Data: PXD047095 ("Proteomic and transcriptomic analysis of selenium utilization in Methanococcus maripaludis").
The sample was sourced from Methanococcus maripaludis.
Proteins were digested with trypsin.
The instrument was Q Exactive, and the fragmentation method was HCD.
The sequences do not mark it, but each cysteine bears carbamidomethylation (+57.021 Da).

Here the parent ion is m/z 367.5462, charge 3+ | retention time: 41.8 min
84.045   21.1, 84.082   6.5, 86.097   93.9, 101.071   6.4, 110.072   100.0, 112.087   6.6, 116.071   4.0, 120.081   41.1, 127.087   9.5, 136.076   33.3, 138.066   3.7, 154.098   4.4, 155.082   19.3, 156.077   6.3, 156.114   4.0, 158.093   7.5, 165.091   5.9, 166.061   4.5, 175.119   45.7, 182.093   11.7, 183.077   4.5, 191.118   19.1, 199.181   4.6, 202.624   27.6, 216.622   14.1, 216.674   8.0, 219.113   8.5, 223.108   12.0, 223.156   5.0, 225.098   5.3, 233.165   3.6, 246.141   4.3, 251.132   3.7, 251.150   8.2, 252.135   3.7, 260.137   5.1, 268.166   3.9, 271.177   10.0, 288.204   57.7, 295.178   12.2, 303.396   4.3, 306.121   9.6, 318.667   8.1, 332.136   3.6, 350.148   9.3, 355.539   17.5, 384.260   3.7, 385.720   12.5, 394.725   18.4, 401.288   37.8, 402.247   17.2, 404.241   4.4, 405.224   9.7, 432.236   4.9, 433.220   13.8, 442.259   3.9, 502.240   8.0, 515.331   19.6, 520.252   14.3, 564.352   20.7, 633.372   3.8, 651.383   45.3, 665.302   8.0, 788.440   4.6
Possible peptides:
- QALHSYILR (99%)
Molecular formula: C50H81N15O13 | Cleavages seen: 6 of 8 | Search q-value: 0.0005 | Protein: 23S rRNA pseudouridine1911/1915/1917 synthase (rluD, A0A2L1CCY8) | Protein positions: 261-269 | Taxon: Methanococcus maripaludis | Residues the ladder does not order: Q1-L3
Fragment assignments: {"Imm-Q-17": 84.045, "Imm-L/I": 86.097, "a1": 101.071, "Imm-H": 110.072, "Imm-R-17": 112.087, "Imm-Y": 136.076, "y1-17": 158.093, "y1": 175.119, "b2-18": 182.093, "b2-17": 183.077, "b4-18^2": 216.622, "internal LH-28": 223.156, "internal HS": 225.098, "internal LH": 251.150, "b5-18^2": 260.137, "y2-17": 271.177, "y2": 288.204, "b3-18": 295.178, "y3-17": 384.260, "y6-18^2": 385.720, "y6^2": 394.725, "y3": 401.288, "b4-18": 432.236, "b4-17": 433.220, "y7-18^2": 442.259, "b5-17": 520.252, "y4": 564.352, "y5-18": 633.372, "y5": 651.383, "y6": 788.440}